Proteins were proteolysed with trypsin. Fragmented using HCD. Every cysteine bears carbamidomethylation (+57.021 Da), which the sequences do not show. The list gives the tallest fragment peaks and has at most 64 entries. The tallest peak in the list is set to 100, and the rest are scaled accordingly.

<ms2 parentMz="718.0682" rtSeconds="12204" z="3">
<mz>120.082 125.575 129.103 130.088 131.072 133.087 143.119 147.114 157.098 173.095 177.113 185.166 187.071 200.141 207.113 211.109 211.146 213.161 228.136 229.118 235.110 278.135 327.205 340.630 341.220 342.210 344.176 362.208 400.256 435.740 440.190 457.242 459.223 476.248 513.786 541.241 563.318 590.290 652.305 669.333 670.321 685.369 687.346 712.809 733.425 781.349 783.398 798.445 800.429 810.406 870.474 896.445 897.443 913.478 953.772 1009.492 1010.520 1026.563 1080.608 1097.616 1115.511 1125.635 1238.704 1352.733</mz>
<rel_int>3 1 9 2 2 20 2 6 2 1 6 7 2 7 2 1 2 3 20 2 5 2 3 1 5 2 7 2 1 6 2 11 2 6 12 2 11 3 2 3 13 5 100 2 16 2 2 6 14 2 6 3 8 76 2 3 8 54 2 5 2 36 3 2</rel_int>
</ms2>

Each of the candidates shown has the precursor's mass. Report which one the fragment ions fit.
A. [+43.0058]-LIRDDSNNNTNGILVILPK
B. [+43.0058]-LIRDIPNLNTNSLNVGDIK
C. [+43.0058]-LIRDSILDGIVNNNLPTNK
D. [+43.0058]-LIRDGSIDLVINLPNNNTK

Answer: D
Matches (b and y ions) = 2 for A, 2 for B, 8 for C and 18 for D.

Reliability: very strong
Identified fragments: 129.103 is a1 | 130.088 is y1-NH3 | 147.114 is y1 | 157.098 is b1 | 173.095 is y3-NH3²⁺ | 185.166 is int(LV-CO) | 200.141 is int(IN-CO) | 211.146 is int(LP) | 213.161 is int(LV) | 228.136 is int(IN) | 229.118 is int(ID) | 327.205 is int(VIN) | 341.220 is int(INL) | 344.176 is y6²⁺ | 362.208 is y3 | 440.190 is int(PNNN) | 457.242 is b8²⁺ | 459.223 is y4-NH3 | 476.248 is y4 | 513.786 is b9²⁺ | 541.241 is int(PNNNT) | 563.318 is b10²⁺ | 590.290 is y5 | 669.333 is y6-H2O | 670.321 is y6-NH3 | 685.369 is b6 | 687.346 is y6 | 733.425 is b13²⁺ | 783.398 is y7-NH3 | 798.445 is b7 | 800.429 is y7 | 896.445 is b8-NH3 | 897.443 is y8-NH3 | 913.478 is b8 | 1010.520 is y9-NH3 | 1026.563 is b9 | 1125.635 is b10 | 1238.704 is b11